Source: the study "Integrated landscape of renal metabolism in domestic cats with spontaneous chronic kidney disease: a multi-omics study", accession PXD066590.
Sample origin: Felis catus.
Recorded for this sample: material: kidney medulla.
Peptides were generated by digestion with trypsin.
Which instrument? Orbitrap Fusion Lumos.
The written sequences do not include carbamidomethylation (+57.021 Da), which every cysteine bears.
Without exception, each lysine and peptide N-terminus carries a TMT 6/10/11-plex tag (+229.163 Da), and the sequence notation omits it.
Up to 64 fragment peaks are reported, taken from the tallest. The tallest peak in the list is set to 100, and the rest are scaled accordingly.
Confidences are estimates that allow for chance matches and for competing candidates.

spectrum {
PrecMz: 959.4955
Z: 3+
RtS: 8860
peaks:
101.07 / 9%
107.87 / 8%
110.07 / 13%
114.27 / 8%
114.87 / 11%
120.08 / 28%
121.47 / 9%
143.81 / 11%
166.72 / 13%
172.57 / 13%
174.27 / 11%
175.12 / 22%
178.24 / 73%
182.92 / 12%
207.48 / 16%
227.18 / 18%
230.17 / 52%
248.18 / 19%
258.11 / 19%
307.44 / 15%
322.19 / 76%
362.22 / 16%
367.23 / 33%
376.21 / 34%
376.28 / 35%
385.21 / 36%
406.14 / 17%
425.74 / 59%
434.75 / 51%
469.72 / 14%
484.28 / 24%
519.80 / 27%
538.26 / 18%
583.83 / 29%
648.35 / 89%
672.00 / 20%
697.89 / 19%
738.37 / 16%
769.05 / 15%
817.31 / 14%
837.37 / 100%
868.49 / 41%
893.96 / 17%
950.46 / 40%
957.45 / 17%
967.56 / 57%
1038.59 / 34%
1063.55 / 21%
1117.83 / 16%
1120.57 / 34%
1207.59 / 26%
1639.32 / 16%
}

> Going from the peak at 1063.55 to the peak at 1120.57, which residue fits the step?
Taking the difference yields 57.02, in agreement with glycine (G), residue mass 57.02.

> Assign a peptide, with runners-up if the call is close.
HPFASVVAQEVFQSGIIPSDTDFR, very strong, 99%

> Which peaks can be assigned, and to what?
101.07 -> immonium Q | 110.07 -> immonium H | 120.08 -> immonium F | 175.12 -> y1 | 227.18 -> int(II) | 230.17 -> whole tag | 258.11 -> int(QE) | 322.19 -> y2 | 367.23 -> b1 | 376.21 -> b5-H2O²⁺ | 385.21 -> b5²⁺ | 425.74 -> b6-H2O²⁺ | 434.75 -> b6²⁺ | 484.28 -> b7²⁺ | 519.80 -> b8²⁺ | 538.26 -> y4 | 583.83 -> b9²⁺ | 648.35 -> b10²⁺ | 697.89 -> b11²⁺ | 837.37 -> y7 | 868.49 -> b6 | 950.46 -> y8 | 967.56 -> b7 | 1038.59 -> b8 | 1063.55 -> y9 | 1120.57 -> y10 | 1207.59 -> y11

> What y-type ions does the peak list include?
y1, y2, y4, y7, y8, y9, y10 and y11.

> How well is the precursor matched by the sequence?
The calculated value is m/z 959.4975, and the resulting error is -2.1 ppm.